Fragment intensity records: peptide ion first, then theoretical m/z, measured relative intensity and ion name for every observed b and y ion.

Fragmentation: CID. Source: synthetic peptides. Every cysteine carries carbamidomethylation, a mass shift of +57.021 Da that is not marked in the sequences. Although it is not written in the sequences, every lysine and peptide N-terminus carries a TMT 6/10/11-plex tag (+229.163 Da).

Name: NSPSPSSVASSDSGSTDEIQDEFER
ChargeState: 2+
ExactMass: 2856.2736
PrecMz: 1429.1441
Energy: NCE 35
m/e	int	assignment
431.2452	5	b2
451.2299	4	y3
580.2725	27	y4
615.3300	12	b4
695.2995	7	y5
799.4147	6	b6
823.3581	10	y6
886.4468	11	b7
936.4421	16	y7
985.5152	21	b8
986.4243	6	y18(2+)
1029.9403	1	y19(2+)
1056.5522	18	b9
1065.4847	65	y8
1121.9828	1	y21(2+)
1143.5844	11	b10
1165.4988	1	y22(2+)
1180.5117	9	y9
1214.0251	7	y23(2+)
1230.6163	5	b11
1281.5593	5	y10
1345.6433	86	b12
1368.5914	5	y11
1489.6968	3	b14
1512.6449	100	y13
1576.7289	2	b15
1627.6719	8	y14
1677.7765	2	b16
1714.7039	9	y15
1792.8035	41	b17
1801.7358	15	y16
1872.7729	16	y17
1921.8461	9	b18
1971.8414	4	y18
$$$$

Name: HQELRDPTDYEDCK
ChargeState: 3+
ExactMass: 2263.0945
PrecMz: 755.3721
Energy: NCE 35
m/e	int	assignment
248.1475	1	b2(2+)
312.6688	1	b3(2+)
367.2291	3	b1
376.2757	3	y1
447.2614	4	b5(2+)
495.2877	4	b2
504.7748	36	b6(2+)
529.7368	2	y6(2+)
536.3064	29	y2
603.8251	3	b8(2+)
624.3303	19	b3
628.7869	2	y8(2+)
651.3333	8	y3
661.3386	100	b9(2+)
737.4144	10	b4
742.8702	2	b10(2+)
780.3759	5	y4
807.3915	6	b11(2+)
820.8930	32	y11(2+)
864.9050	39	b12(2+)
885.4143	3	y12(2+)
893.5154	1	b5
943.4393	45	y5
944.9203	17	b13(2+)
949.4436	4	y13(2+)
1008.5424	5	b6
1058.4662	2	y6
1105.5952	1	b7
1256.5667	13	y8
1321.6698	1	b9
$$$$

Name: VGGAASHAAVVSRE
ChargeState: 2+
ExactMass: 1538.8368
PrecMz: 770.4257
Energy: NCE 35
m/e	int	assignment
304.1616	1	y2
329.2386	13	b1
386.2601	7	b2
391.1936	8	y3
405.2270	12	b7(2+)
440.7455	27	b8(2+)
443.2816	10	b3
476.2641	44	b9(2+)
478.2514	4	y9(2+)
490.2620	8	y4
513.7700	2	y10(2+)
514.3187	15	b4
525.7983	27	b10(2+)
575.3325	9	b11(2+)
577.7993	2	y12(2+)
585.3558	15	b5
589.3304	8	y5
606.3100	5	y13(2+)
618.8485	3	b12(2+)
660.3675	12	y6
672.3878	20	b6
696.8991	100	b13(2+)
731.4046	18	y7
809.4467	12	b7
868.4636	16	y8
880.4838	10	b8
951.5209	13	b9
955.4955	16	y9
1026.5327	15	y10
1050.5894	13	b10
1097.5698	6	y11
1149.6577	8	b11
1154.5913	9	y12
1211.6127	51	y13
1236.6898	2	b12
$$$$

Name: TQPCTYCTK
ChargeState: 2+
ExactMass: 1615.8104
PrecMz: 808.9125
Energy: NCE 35
m/e	int	assignment
331.2179	19	b1
376.2757	22	y1
400.7123	3	y4(2+)
451.2362	1	y5(2+)
459.2765	40	b2
477.3234	15	y2
531.2515	12	y6(2+)
556.3292	4	b3
579.7779	5	y7(2+)
637.3541	29	y3
643.8072	56	y8(2+)
716.3599	15	b4
817.4075	2	b5
901.4651	14	y5
980.4709	8	b6
1061.4957	6	y6
1140.5016	8	b7
1158.5485	100	y7
1241.5492	6	b8
1286.6071	11	y8
$$$$

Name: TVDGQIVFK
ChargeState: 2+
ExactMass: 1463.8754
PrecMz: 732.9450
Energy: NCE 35
m/e	int	assignment
331.2179	11	b1
376.2757	18	y1
430.2863	9	b2
523.3442	34	y2
545.3132	96	b3
602.3347	6	b4
622.4125	28	y3
735.4966	3	y4
843.4774	24	b6
863.5552	3	y5
920.5767	100	y6
942.5458	25	b7
1035.6036	20	y7
1089.6141	12	b8
1134.6720	13	y8
$$$$

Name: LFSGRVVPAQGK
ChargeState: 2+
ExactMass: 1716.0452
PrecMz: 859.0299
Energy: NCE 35
m/e	int	assignment
376.2757	20	y1
433.2972	20	y2
729.4457	100	y5
790.4773	20	b5
828.5141	30	y6
889.5457	10	b6
988.6141	50	b7
1227.7371	10	y10
1284.7626	20	b10
1341.7841	10	b11
1374.8055	10	y11
$$$$

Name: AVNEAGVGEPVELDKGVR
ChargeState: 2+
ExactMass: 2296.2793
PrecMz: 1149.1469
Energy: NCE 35
m/e	int	assignment
400.2757	7	b2
514.3187	13	b3
621.3744	2	y9(2+)
643.3613	25	b4
688.4667	100	y4
714.3984	22	b5
771.4199	24	b6
792.4514	1	y13(2+)
803.4937	7	y5
827.9699	7	y14(2+)
870.4882	33	b7
892.4912	3	y15(2+)
916.5778	17	y6
927.5097	11	b8
949.5127	4	y16(2+)
984.0461	2	b15(2+)
999.0469	8	y17(2+)
1012.5569	3	b16(2+)
1045.6204	7	y7
1056.5522	56	b9
1062.0911	7	b17(2+)
1241.7415	69	y9
1252.6735	7	b11
1370.7841	6	y10
1381.7161	12	b12
1427.8055	44	y11
1494.8002	5	b13
1526.8740	8	y12
1583.8954	24	y13
1609.8270	69	b14
1654.9325	20	y14
1783.9751	4	y15
1898.0181	10	y16
1967.0850	2	b15
1997.0864	4	y17
$$$$

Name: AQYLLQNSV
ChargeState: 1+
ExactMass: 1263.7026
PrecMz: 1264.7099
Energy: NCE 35
m/e	int	assignment
429.2659	37	b2
592.3292	69	b3
705.4133	100	b4
818.4974	82	b5
836.4512	29	y7
946.5559	61	b6
964.5098	94	y8
1060.5989	29	b7
1147.6309	12	b8
$$$$

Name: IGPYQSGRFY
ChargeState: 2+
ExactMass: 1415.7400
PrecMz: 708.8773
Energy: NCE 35
m/e	int	assignment
315.1557	19	y5(2+)
329.1496	8	y2
343.2543	29	b1
400.2757	19	b2
485.2507	1	y3
497.3285	2	b3
542.2722	5	y4
544.8062	68	b8(2+)
618.3403	21	b9(2+)
629.3042	11	y5
660.3918	14	b4
757.3628	5	y6
788.4504	25	b5
875.4824	10	b6
920.4261	3	y7
932.5039	8	b7
1017.4789	25	y8
1074.5004	100	y9
$$$$

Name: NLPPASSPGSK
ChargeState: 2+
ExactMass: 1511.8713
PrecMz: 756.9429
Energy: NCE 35
m/e	int	assignment
344.2131	41	b1
376.2757	5	y1
457.2972	50	b2
463.3078	2	y2
480.2716	1	y8(2+)
520.3292	3	y3
528.7980	28	y9(2+)
554.3500	5	b3
585.3400	2	y10(2+)
617.3820	26	y4
704.4140	10	y5
722.4398	5	b5
791.4460	9	y6
809.4719	5	b6
862.4832	6	y7
896.5039	6	b7
959.5359	17	y8
1056.5887	100	y9
1137.6101	2	b10
1169.6727	6	y10
$$$$